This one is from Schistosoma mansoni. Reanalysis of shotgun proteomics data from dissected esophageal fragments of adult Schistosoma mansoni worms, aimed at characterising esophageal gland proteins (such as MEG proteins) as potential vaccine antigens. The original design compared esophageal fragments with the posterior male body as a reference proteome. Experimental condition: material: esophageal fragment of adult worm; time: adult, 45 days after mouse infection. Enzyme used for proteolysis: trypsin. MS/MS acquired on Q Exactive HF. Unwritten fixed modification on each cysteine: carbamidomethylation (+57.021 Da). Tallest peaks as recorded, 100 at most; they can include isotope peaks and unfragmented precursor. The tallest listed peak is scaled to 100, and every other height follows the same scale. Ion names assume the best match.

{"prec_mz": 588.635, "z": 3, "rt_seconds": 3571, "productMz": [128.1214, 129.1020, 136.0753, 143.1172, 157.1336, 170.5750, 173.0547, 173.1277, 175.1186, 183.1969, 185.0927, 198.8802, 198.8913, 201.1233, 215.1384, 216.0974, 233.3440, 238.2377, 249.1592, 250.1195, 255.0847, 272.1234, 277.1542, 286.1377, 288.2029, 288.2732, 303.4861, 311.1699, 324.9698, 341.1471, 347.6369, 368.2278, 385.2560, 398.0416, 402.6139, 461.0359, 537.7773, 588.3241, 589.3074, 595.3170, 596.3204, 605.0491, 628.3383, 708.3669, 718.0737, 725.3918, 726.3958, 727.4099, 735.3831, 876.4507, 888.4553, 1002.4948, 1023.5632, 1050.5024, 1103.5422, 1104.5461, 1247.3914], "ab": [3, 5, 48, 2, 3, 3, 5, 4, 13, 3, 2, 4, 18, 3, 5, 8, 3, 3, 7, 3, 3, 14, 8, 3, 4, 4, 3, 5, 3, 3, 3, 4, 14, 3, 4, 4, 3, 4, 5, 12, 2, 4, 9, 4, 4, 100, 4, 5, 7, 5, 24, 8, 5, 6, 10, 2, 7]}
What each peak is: 175.1186 -> y1 +R | 288.2029 -> y2 +I | 385.2560 -> y3 +P | 628.3383 -> y5 +NE | 725.3918 -> y6 +P | 888.4553 -> y7 +Y | 1002.4948 -> y8 +N | 1103.5422 -> y9 +T | 173.0547 -> b2 +GD | 272.1234 -> b3 +V | 876.4507 -> b8 | 368.2278 -> y3-NH3 | 708.3669 -> y6-NH3 | 215.1384 -> LT internal | 216.0974 -> TN internal | 249.1592 -> LY-CO internal | 277.1542 -> LY internal | 341.1471 -> PNE internal | 136.0753 -> imm Y | 726.3958 -> y6 isotope | 1104.5461 -> y9 isotope
Proposed sequence: GDVLYLTNYPNEPIR (prob. 99%)
Theoretical neutral mass: 1762.8890 Da; Matched intensity: 65%; Bonds covered: 10 of 14; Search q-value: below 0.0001; Neutral mass: 1762.883 Da